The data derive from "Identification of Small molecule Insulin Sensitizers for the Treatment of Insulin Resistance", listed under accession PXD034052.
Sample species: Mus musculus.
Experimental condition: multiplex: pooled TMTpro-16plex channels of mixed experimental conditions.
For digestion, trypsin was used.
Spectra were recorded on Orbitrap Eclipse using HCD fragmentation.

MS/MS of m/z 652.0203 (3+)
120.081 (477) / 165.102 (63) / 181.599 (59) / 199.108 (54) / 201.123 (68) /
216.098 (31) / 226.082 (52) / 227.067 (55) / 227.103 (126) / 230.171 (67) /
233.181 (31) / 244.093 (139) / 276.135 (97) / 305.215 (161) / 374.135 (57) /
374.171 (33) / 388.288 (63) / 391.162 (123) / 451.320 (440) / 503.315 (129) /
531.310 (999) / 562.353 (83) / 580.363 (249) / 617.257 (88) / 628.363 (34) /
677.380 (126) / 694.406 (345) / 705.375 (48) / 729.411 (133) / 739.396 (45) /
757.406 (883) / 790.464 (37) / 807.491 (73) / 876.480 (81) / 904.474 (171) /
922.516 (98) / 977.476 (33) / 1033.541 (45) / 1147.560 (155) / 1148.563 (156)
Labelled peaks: y1+ +K[TMTpro] = 451.320 | y2+ +E = 580.363 | y3+ +N = 694.406 | y4+ +L = 807.491 | y5+ +D = 922.516 | b2+ +[TMTpro]-PE = 531.310 | b3+ +P = 628.363 | b4+ +E = 757.406 | b5+ +F = 904.474 | b7+ +QD = 1147.560 | y2-H2O+ = 562.353 | y3-NH3+ = 677.380 | y4-NH3+ = 790.464 | y6-NH3+ = 1033.541 | b4-H2O+ = 739.396 | a2+ = 503.315 | a4+ = 729.411 | a5+ = 876.480 | internal EP-CO = 199.108 | internal QD-CO = 216.098 | internal EP = 227.103 | internal QD = 244.093 | internal FQ = 276.135 | internal PEF = 374.171 | internal FQD = 391.162 | internal PEFQD = 617.257 | F immonium = 120.081 | tag ion = 305.215 | b7+ iso1 = 1148.563
Candidate peptides:
1. [TMTpro]-PEPEFQDLNEK[TMTpro]: 99%
Calculated mass: 1953.0341 Da
Mass error: +2.6 ppm
Matched intensity: 90%
Backbone bonds with an ion: 9 of 10
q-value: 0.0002
Protein's organism: Mus musculus
Observed mass: 1953.039 Da